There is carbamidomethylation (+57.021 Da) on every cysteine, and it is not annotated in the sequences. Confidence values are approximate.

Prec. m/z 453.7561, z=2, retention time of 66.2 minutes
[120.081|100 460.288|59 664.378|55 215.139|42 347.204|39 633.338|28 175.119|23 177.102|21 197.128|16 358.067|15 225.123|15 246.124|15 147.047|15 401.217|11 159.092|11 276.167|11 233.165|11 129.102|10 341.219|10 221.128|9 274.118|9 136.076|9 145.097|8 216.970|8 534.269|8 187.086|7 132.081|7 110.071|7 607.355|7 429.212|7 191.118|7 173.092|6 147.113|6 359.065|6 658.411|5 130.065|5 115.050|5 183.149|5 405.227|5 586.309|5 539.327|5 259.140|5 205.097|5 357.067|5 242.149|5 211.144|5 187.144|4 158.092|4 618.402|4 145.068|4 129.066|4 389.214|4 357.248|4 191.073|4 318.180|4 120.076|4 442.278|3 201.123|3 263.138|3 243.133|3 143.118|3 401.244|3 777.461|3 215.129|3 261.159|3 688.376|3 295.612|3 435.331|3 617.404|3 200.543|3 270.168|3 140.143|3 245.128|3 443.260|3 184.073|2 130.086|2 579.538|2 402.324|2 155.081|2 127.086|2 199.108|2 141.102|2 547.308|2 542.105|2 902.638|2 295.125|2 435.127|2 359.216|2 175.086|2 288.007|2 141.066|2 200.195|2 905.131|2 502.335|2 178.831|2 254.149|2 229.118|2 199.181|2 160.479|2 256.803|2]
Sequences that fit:
1. ELGFLATR 0.99
Calculated monoisotopic mass: 905.4971 Da
Precursor error: +0.6 ppm
Matched intensity: 53%
Bonds covered: 7 of 7
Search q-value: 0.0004
Protein: UDP-glucose 4-epimerase (A0A0F7SJH6)
Protein positions: 367-374
Organism: Phaffia rhodozyma
Measured neutral mass: 905.498 Da
Order taken from the database: none
Peaks accounted for:
120.081 Imm-F
145.097 int. AT-CO
155.081 int. AT-H2O
158.092 y1-NH3
173.092 int. AT
175.119 y1
177.102 int. GF-CO
205.097 int. GF
215.139 a2
225.123 b2-H2O
233.165 int. FL-CO
243.133 b2
259.140 y2-NH3
261.159 int. FL
276.167 y2
318.180 int. LGF
347.204 y3
429.212 b4-H2O
442.278 y4-H2O
443.260 y4-NH3
460.288 y4
607.355 y5
664.378 y6
777.461 y7

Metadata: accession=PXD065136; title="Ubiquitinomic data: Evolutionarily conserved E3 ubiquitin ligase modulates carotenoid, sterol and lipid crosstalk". Source species: Phaffia rhodozyma. Experimental condition: strain: CBS 6938; genotype: wild type; material: cells; time: 12 h culture; extract: K-ε-GG ubiquitin remnant peptide enrichment. Proteins were cut into peptides with trypsin. Which instrument and fragmentation? Q Exactive HF-X and HCD.